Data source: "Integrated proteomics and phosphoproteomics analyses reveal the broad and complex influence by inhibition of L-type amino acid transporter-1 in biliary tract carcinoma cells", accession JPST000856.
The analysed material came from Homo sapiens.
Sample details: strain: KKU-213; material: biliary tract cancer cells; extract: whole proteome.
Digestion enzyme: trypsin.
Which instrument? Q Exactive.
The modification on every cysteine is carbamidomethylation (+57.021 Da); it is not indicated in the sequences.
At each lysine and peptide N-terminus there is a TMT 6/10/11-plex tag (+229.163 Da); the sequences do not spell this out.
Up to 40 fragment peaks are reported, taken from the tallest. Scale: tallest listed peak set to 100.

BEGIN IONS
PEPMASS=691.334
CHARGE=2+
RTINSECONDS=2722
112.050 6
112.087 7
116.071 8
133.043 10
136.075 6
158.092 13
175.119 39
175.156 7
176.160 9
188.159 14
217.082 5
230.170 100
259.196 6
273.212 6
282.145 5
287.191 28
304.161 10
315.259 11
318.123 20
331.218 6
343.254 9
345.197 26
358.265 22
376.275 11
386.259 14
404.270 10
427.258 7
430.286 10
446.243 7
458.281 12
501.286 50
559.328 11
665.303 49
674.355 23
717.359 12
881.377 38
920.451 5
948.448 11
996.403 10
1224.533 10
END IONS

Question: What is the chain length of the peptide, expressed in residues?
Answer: Length: 11 residues.

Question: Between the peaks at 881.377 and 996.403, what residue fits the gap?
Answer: Spacing 115.026 -> asparagine (N) with deamidation, residue mass 115.027.

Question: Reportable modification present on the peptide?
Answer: Yes, the peptide has deamidation on N3.

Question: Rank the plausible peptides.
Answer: GVN(deam)TDSGSVCR, probability 0.99

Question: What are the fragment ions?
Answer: imm(R-NH3) at 112.09 | imm(C(cam)) at 133.04 | y1-NH3+ at 158.09 | y1+ at 175.12 | int N(deam)T at 217.08 | intact tag at 230.17 | a1+ at 259.20 | b1+ at 287.19 | y2-NH3+ at 318.12 | a2+ at 358.27 | b2+ at 386.26 | b3+ at 501.29 | y6+ at 665.30 | b5+ at 717.36 | y8+ at 881.38 | a8+ at 920.45 | b8+ at 948.45 | y9+ at 996.40

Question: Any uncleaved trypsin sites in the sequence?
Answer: None present.

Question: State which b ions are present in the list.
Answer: b1, b2, b3, b5 and b8.

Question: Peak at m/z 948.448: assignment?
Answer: The signal at m/z 948.448 corresponds to b8+, namely the first 8 residues (GVNTDSGS), charge 1+.